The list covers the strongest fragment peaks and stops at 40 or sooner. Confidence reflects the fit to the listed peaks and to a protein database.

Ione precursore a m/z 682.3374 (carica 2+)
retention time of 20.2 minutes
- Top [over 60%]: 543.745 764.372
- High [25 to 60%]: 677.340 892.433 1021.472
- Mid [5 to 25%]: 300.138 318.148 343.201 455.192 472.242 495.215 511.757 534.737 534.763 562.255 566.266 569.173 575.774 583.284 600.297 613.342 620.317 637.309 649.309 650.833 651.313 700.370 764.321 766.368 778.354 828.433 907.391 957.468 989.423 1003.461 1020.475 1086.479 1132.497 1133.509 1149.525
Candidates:
* TLQEQSGAM(ox)NIR [99%]
Modifications: oxidation on M9
Theoretical neutral mass: 1362.6562 Da
Precursor mass error: +3.0 ppm
Intensity explained: 48%
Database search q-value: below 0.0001
From protein: Vacuolar protein sorting-associated protein 52 homolog (VPS52, Q8N1B4)
Observed mass: 1362.660 Da
Stretches of unproven order: T1-L2, A8-R12
Ions assigned:
  764.372 y7
  1021.472 y9
  677.340 y6
  892.433 y8
  566.266 y10-H2O^2+
  700.370 y7-CH4SO
  1149.525 y10
  1133.509 y10-NH3 isotope
  1003.461 y9-H2O
  1132.497 y10-NH3
  343.201 b3
  472.242 b4
  600.297 b5
  620.317 y5
  828.433 y8-CH4SO
  613.342 y6-CH4SO

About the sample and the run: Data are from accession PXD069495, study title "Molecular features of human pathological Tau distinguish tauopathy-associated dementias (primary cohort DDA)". Sample source (organism): Homo sapiens. Sample details: material: cerebral cortex; clinical group: chronic traumatic encephalopathy; extract: sarkosyl-insoluble fraction. The peptides come from proteins digested with trypsin. Acquisition was done on timsTOF Pro.